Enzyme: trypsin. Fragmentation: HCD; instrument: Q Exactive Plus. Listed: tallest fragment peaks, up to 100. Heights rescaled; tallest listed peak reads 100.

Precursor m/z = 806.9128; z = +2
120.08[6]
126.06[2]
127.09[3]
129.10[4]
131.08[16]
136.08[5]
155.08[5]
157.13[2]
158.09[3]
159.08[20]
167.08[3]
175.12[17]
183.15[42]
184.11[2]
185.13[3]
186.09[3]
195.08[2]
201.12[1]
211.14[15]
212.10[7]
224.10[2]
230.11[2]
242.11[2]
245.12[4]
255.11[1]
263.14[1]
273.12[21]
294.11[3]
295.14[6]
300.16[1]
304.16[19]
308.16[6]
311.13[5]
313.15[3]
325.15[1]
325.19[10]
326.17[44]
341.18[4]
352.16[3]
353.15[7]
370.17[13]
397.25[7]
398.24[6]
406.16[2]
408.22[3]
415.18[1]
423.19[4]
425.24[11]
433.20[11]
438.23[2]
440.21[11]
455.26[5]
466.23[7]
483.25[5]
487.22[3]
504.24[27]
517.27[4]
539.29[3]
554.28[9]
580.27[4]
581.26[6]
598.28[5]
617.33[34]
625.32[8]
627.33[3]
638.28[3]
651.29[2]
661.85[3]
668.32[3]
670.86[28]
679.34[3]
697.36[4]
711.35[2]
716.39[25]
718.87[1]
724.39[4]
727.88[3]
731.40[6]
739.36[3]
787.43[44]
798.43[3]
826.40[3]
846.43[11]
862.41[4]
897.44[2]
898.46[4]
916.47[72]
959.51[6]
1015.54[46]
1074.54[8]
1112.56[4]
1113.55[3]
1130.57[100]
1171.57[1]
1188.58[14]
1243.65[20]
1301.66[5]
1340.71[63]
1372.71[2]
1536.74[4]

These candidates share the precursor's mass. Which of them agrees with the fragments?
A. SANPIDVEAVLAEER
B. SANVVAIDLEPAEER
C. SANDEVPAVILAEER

A fits best.

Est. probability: 99%
Marked peaks: 175.12 -> y1 | 304.16 -> y2 | 433.20 -> y3 | 504.24 -> y4 | 617.33 -> y5 | 716.39 -> y6 | 787.43 -> y7 | 916.47 -> y8 | 1015.54 -> y9 | 1130.57 -> y10 | 1243.65 -> y11 | 1340.71 -> y12 | 670.86 -> y12(2+) | 727.88 -> y13(2+) | 159.08 -> b2 | 273.12 -> b3 | 370.17 -> b4 | 483.25 -> b5 | 598.28 -> b6 | 697.36 -> b7 | 897.44 -> b9 | 158.09 -> y1-NH3 | 487.22 -> y4-NH3 | 898.46 -> y8-H2O | 1112.56 -> y10-H2O | 1113.55 -> y10-NH3 | 661.85 -> y12-H2O(2+) | 718.87 -> y13-H2O(2+) | 255.11 -> b3-H2O | 352.16 -> b4-H2O | 353.15 -> b4-NH3 | 466.23 -> b5-NH3 | 580.27 -> b6-H2O | 581.26 -> b6-NH3 | 679.34 -> b7-H2O | 131.08 -> a2 | 245.12 -> a3 | 455.26 -> a5 | 157.13 -> int. LA-CO | 183.15 -> int. PI-CO | 184.11 -> int. NP-CO | 185.13 -> int. LA | 186.09 -> int. AN | 211.14 -> int. PI | 212.10 -> int. NP | 300.16 -> int. VEA | 325.19 -> int. NPI | 326.17 -> int. PID | 415.18 -> int. DVEA | 425.24 -> int. PIDV | 440.21 -> int. NPID | 554.28 -> int. PIDVE | 625.32 -> int. PIDVEA
Further peaks fit a co-eluting peptide: GPSALNDIDTIAEAAR (2+), giving 155.08 -> b2 | 242.11 -> b3 | 313.15 -> b4 | 517.27 -> y5 | 731.40 -> y7 | 846.43 -> y8 | 959.51 -> y9 | 1074.54 -> y10 | 1188.58 -> y11 | 1301.66 -> y12 | 1372.71 -> y13